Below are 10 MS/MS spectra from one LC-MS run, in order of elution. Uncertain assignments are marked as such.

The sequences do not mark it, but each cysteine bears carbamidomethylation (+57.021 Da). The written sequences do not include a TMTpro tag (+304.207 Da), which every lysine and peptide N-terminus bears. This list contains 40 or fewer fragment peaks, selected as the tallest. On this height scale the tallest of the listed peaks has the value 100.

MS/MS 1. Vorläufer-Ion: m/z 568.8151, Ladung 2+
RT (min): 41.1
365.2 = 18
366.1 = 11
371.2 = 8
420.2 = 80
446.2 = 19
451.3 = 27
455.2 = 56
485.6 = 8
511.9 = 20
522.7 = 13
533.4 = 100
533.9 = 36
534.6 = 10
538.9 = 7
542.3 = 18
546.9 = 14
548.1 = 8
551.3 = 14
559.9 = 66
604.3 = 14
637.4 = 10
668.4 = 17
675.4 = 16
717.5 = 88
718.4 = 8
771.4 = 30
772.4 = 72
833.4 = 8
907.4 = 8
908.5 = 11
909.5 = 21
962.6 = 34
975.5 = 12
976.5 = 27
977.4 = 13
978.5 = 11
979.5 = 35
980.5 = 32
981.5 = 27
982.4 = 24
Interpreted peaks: 533.4 y5 or b2, 717.5 y7, 420.2 b1, 559.9 p-H2O++, 962.6 b7, 675.4 b4, 604.3 y6 or b3, 718.4 y7 isotope, 833.4 b6
Peptide call: DLAAGTER, 99%
Protein match: TolB protein (KY5_0227c, A0A291Q171)

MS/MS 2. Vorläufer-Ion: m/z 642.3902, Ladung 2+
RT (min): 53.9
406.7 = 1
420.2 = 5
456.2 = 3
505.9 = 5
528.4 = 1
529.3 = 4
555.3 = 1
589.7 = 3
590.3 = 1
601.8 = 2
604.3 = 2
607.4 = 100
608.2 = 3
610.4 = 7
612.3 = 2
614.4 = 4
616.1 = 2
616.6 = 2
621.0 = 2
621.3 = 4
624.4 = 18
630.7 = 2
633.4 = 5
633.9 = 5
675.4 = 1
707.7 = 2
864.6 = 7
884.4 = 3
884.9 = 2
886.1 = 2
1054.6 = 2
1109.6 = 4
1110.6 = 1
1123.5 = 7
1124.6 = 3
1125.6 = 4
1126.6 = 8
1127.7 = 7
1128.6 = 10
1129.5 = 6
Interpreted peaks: 864.6 y8, 633.4 p-H2O++, 420.2 b1, 1109.6 b8, 604.3 b3, 675.4 b4, 1110.6 b8 isotope
Peptide call: DLAAHVVVR, 90%

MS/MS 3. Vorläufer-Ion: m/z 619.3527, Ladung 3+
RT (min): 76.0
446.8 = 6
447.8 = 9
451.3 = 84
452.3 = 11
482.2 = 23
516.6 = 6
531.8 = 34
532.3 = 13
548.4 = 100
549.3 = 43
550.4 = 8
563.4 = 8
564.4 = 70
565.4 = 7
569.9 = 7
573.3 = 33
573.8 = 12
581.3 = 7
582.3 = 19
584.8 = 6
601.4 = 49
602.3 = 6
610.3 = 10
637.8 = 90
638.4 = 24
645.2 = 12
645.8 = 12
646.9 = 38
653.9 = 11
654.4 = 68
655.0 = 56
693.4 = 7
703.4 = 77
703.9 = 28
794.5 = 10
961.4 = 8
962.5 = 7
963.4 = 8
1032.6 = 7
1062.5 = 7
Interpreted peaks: 637.8 b9-H2O++, 451.3 y1, 703.4 b10++, 564.4 y2, 646.9 b9++, 531.8 b7++, 573.3 b8-H2O++, 482.2 b6++, 582.3 b8++, 452.3 y1 isotope, 794.5 y4, 963.4 b6, 565.4 y2 isotope, 693.4 y3, 1062.5 b7, 446.8 b5++
Peptide call: TEVEEAVTELK, 90%
Protein match: Chaperone protein DnaK (dnaK, A0A291QBS4)

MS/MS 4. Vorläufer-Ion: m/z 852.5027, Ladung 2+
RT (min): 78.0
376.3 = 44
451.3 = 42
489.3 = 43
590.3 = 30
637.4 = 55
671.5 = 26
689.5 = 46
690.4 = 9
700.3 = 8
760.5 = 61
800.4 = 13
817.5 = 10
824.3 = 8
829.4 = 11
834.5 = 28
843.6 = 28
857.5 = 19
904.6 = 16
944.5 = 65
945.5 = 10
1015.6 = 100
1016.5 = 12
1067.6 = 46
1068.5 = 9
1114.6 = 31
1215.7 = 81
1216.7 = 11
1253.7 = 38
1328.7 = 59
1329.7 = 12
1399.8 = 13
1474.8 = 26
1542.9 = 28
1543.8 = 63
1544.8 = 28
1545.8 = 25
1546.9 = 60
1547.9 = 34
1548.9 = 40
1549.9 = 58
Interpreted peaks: 1015.6 y6, 1215.7 y8, 944.5 y5, 760.5 b5, 1328.7 y9, 637.4 y2, 689.5 b4, 1067.6 b8, 376.3 b1, 489.3 b2, 451.3 y1, 1253.7 b9, 1114.6 y7, 590.3 b3, 843.6 p-H2O++, 671.5 b4-H2O, 857.5 y4, 904.6 b7, 800.4 y3, 1016.5 y6 isotope, 1329.7 y9 isotope, 1216.7 y8 isotope, 829.4 b6-H2O, 945.5 y5 isotope, 690.4 b4 isotope, 1068.5 b8 isotope
Peptide call: AITVASGYWK, 99%

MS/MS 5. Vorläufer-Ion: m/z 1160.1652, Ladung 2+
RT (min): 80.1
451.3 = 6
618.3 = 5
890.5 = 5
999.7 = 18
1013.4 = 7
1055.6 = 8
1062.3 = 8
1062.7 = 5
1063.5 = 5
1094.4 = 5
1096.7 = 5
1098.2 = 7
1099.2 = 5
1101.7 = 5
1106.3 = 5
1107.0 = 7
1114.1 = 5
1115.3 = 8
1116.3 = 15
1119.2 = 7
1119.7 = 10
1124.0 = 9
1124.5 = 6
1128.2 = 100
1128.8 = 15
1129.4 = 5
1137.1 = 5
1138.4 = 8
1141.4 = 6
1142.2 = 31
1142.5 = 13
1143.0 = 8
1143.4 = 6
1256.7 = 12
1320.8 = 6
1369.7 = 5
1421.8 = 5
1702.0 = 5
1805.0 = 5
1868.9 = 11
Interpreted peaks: 999.7 y6, 1256.7 y9, 1868.9 b15, 1320.8 b10, 451.3 y1, 618.3 b3, 1421.8 b11, 1369.7 y10, 1702.0 y13
Peptide call: TLVANM[Oxidation]ITGVTQGYVK, 90%
Protein match: Large ribosomal subunit protein uL6 (rplF, A0A291QE32)

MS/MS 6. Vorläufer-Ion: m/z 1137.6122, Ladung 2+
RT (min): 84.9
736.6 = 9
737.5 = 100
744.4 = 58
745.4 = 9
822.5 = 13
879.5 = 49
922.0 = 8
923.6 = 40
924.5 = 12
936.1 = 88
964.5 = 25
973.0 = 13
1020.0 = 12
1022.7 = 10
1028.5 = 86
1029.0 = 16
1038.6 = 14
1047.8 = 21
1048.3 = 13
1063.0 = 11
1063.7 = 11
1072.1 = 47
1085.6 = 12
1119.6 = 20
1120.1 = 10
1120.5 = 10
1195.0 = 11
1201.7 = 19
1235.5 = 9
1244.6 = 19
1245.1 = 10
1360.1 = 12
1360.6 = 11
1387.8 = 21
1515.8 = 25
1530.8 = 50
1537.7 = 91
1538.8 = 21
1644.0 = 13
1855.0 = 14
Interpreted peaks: 744.4 y6, 1530.8 b13, 1387.8 a12, 1855.0 y18, 745.4 y6 isotope
Peptide call: DGVGVSVGVEIVDPETLER, 60%

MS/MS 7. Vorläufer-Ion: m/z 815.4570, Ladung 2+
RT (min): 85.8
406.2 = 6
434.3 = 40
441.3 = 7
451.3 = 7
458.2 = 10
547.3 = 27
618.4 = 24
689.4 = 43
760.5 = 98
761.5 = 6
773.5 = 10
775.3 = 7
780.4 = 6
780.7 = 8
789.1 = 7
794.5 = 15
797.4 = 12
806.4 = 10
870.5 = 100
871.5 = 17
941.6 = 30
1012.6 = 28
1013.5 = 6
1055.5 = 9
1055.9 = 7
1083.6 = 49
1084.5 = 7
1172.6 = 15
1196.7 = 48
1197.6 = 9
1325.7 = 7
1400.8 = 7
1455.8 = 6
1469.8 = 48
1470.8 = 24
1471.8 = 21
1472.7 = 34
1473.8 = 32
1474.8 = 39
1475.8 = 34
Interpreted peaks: 870.5 y7, 760.5 b5, 1083.6 y10, 1196.7 y11, 689.4 b4, 434.3 b1, 941.6 y8, 1012.6 y9, 547.3 b2, 618.4 b3, 871.5 y7 isotope, 1172.6 b9, 806.4 p-H2O++, 773.5 y6, 458.2 y3, 1197.6 y11 isotope, 441.3 y3-NH3, 1084.5 y10 isotope, 406.2 a1, 761.5 b5 isotope, 1455.8 b11, 1013.5 y9 isotope
Peptide call: EIAAAPPFAPWR, 99%
Protein match: Choline dehydrogenase (KY5_7983c, A0A291QMQ5)

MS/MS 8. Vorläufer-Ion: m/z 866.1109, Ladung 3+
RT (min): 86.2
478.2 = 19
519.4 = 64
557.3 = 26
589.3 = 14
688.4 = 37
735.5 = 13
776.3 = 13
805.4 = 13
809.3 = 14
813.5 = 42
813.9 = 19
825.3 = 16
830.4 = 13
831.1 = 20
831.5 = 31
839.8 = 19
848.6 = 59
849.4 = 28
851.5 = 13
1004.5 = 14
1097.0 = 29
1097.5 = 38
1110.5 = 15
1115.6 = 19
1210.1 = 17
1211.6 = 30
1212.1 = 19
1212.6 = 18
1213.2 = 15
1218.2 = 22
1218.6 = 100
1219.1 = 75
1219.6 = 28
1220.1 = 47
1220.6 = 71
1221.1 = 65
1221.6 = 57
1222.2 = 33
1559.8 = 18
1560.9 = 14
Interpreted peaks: 519.4 y8++, 848.6 b5, 688.4 b4, 831.5 b5-NH3, 1211.6 b19++, 1097.0 y19++, 849.4 b5 isotope, 478.2 y3, 1115.6 b8, 1559.8 b12, 589.3 b3, 1004.5 y17++, 1560.9 b12 isotope, 830.4 b5-H2O, 776.3 y6-NH3
Peptide call: VNAVCPGIVETDMIAEDFRR, 90%
Protein match: 3-oxoacyl-[acyl-carrier protein] reductase (KY5_0707, A0A291Q2K7)

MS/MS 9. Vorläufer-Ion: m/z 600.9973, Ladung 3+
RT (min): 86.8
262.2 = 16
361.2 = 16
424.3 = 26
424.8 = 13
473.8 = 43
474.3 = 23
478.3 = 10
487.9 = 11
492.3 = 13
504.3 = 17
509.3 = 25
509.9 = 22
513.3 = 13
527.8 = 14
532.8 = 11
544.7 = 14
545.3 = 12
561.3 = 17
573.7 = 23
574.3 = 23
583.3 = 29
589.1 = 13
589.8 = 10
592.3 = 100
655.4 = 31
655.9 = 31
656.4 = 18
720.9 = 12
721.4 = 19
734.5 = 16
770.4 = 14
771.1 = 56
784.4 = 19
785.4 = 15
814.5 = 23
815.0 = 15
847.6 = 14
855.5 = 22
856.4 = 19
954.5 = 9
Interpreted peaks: 473.8 b6++, 655.4 y5, 509.3 b7++, 855.5 y7, 784.4 y6, 721.4 b10++, 361.2 y3, 262.2 y2, 734.5 b4, 847.6 b5, 770.4 b11++, 492.3 y4, 954.5 y8
Peptide call: LTSQIVAEYMVSR, 99%
Protein match: Uncharacterized protein (KY5_3638c, A0A291QAX4)

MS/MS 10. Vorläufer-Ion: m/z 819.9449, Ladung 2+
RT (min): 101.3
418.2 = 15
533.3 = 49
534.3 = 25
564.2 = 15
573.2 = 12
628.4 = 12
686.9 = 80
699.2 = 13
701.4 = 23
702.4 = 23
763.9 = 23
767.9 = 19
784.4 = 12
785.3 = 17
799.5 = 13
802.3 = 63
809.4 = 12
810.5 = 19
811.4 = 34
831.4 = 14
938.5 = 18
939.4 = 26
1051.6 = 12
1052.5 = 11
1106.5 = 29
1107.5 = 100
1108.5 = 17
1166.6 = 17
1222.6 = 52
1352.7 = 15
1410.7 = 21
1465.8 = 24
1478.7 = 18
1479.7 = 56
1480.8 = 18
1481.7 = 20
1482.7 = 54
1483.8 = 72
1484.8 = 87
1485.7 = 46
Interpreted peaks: 533.3 b2, 811.4 p-H2O++, 1106.5 y9, 701.4 y6, 938.5 b5, 418.2 b1, 809.4 b4, 1051.6 b6
Peptide call: LDFEELGGWLR, 90%
Protein match: Protein kinase domain-containing protein (KY5_4863, A0A291QDU4)

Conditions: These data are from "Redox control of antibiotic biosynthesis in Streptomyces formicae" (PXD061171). The analysed material came from Streptomyces formicae. Experimental condition: material: whole-cell biomass; medium: SFM agar; time: 5 days growth. Peptides were generated by digestion with trypsin. Instrument: Orbitrap Eclipse; fragmentation: CID. Fragments were measured at unit resolution, so match them within 0.5 m/z.